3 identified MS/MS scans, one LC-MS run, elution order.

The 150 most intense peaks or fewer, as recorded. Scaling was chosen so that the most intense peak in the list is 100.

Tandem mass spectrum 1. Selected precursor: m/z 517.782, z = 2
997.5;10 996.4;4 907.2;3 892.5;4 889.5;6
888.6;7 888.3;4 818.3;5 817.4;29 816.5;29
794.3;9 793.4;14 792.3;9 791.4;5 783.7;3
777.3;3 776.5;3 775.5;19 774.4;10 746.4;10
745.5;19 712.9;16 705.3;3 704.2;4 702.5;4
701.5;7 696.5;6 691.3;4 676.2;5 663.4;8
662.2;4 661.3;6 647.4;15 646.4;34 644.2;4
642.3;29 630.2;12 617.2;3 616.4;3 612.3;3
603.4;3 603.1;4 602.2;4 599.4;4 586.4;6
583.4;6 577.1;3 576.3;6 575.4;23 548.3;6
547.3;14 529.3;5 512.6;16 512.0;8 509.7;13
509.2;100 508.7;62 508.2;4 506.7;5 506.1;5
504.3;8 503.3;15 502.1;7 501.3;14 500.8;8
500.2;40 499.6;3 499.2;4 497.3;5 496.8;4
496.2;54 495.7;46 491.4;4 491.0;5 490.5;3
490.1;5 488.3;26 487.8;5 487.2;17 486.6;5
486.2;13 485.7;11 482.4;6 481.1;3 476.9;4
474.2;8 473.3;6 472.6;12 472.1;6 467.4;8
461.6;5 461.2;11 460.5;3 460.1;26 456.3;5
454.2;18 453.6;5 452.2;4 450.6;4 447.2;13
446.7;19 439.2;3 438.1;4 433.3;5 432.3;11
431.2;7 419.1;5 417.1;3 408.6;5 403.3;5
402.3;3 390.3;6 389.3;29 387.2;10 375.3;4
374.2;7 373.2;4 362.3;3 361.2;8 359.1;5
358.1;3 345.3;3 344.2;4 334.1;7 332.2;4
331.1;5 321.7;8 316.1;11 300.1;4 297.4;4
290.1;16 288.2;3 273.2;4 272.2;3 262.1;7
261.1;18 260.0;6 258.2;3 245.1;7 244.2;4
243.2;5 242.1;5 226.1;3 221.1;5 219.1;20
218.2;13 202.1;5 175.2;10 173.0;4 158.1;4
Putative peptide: AAFVASGGGVAK [confident, 99%]
Matched peaks:
ion	m/z
y2	218.2
b3-18	272.2
b3	290.1
a4	361.2
y4	374.2
b4	389.3
b4 iso1	390.3
y5	431.2
a5	432.3
b5	460.1
y6	488.3
parent-18^2	509.2
b6-18	529.3
b6	547.3
b6 iso1	548.3
y7	575.4
b7-18	586.4
y8	646.4
y8 iso1	647.4
b8	661.3
y9	745.5
y9 iso1	746.4
b10	817.4
b10 iso1	818.3

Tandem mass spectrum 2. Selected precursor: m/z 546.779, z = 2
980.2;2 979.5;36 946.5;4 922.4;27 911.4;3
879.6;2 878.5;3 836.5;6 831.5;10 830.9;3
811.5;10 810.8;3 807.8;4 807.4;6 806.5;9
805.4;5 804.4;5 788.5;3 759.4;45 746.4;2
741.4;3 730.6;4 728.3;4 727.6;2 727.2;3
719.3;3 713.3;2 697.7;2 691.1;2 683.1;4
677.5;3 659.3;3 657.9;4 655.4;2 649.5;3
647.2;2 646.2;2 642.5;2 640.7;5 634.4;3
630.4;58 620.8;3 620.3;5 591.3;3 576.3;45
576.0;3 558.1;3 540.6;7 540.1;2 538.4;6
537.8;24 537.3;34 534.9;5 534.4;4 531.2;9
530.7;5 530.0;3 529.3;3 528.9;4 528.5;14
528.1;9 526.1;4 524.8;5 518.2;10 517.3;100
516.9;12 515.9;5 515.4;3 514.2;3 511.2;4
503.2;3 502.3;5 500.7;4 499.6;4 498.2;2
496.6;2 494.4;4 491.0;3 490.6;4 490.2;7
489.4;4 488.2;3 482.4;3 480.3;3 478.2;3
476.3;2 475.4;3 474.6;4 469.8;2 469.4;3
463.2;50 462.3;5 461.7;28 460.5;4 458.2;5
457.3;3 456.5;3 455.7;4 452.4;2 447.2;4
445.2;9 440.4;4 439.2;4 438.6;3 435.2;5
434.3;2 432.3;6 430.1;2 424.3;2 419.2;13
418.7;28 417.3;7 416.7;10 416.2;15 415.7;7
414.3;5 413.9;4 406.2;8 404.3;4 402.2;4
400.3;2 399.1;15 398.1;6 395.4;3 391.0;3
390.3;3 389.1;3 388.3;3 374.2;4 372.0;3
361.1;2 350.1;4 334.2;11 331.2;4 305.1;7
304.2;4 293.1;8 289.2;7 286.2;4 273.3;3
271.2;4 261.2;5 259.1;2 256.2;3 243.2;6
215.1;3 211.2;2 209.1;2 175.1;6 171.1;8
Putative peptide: IGYEIPDSAK [confident, 99%]
Matched peaks:
ion	m/z
b2	171.1
y3	305.1
b3	334.2
a4	435.2
b4-18	445.2
y8^2	461.7
b4	463.2
y5	517.3
y5 iso1	518.2
parent-18^2	537.3
b5	576.3
y6	630.4
y7	759.4
y8	922.4
b9	946.5
y9	979.5

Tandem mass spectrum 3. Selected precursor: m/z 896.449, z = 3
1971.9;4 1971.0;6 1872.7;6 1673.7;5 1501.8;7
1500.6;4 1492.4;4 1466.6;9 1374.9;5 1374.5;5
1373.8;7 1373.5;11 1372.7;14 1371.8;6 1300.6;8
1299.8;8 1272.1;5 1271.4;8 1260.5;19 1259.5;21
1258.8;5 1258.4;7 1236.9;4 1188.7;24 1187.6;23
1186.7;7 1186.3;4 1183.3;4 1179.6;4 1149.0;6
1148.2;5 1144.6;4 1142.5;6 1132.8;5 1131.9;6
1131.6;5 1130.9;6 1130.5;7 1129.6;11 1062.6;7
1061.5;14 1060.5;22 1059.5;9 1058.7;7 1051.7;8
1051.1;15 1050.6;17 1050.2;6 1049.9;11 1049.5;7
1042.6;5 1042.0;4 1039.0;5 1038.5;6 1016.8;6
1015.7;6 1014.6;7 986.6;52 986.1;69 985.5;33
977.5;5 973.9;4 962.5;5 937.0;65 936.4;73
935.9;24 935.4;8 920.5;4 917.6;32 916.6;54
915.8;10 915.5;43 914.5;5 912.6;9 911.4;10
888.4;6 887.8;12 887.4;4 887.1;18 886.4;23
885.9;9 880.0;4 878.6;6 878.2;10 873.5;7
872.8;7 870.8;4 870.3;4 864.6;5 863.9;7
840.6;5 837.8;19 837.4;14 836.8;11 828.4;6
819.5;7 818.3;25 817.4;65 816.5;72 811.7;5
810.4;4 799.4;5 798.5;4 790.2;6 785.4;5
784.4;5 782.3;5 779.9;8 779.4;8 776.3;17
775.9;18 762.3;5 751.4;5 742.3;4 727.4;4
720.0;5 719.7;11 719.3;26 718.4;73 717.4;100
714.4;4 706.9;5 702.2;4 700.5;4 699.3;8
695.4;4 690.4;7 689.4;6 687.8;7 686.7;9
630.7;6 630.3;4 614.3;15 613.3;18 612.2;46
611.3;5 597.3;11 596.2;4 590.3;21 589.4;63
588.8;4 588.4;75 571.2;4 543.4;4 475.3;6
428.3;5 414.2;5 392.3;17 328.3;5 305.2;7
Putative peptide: AVEAEAKAM(ox)AAAEARALEALEAEEVK [fairly confident, 90%]
Matched peaks:
ion	m/z
b6	571.2
b13^2	630.3
b7	699.3
b7 iso1	700.5
y7-18	799.4
y17^2	886.4
y8	888.4
b19^2	936.4
y19-18^2	986.1
b11	1059.5
b13 or y24^2	1259.5

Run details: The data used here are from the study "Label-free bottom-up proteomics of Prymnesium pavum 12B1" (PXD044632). The biological source of the sample is Prymnesium parvum. Conditions of this sample: strain: 12B1; material: lyophilized cell pellet; extract: tryptic peptides (urea/SDS lysate). The proteins had been digested by trypsin. How were the spectra acquired? On Orbitrap Fusion, using CID. Low-resolution MS/MS; allow 0.5 m/z on fragment masses.